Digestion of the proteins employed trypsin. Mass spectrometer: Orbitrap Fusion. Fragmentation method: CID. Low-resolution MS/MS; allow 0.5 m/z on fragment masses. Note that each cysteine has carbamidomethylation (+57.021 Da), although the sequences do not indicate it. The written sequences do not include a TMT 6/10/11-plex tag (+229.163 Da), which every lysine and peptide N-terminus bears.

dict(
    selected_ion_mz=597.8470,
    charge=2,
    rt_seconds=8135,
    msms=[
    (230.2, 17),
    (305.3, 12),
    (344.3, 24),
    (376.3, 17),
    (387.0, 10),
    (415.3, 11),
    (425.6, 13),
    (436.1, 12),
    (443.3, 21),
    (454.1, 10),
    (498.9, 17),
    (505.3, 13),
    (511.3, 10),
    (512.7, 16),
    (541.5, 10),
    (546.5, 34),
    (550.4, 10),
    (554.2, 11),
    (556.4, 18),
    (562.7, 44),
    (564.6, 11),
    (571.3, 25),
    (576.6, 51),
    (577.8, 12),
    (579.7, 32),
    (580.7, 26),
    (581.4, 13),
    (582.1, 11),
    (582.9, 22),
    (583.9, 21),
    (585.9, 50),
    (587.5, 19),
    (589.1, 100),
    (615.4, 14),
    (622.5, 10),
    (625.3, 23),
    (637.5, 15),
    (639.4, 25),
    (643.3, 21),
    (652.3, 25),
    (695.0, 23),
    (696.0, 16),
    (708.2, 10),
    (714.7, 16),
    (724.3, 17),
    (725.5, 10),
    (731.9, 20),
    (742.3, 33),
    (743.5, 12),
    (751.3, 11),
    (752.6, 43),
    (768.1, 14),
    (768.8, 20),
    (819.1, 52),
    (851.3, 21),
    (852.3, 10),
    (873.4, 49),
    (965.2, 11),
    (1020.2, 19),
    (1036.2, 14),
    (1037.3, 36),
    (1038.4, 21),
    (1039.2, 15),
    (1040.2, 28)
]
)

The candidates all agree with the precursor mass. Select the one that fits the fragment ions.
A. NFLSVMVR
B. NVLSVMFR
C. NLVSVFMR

Answer: B (NVLSVMFR).

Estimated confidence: confident
Ion assignments:
ion	m/z
b1	344.3
a2	415.3
y3-17	436.1
b2	443.3
b3	556.4
precursor-18^2+	589.1
b4-18	625.3
y5	639.4
b4	643.3
b5	742.3
b5 M+1	743.5
y6	752.6
b6	873.4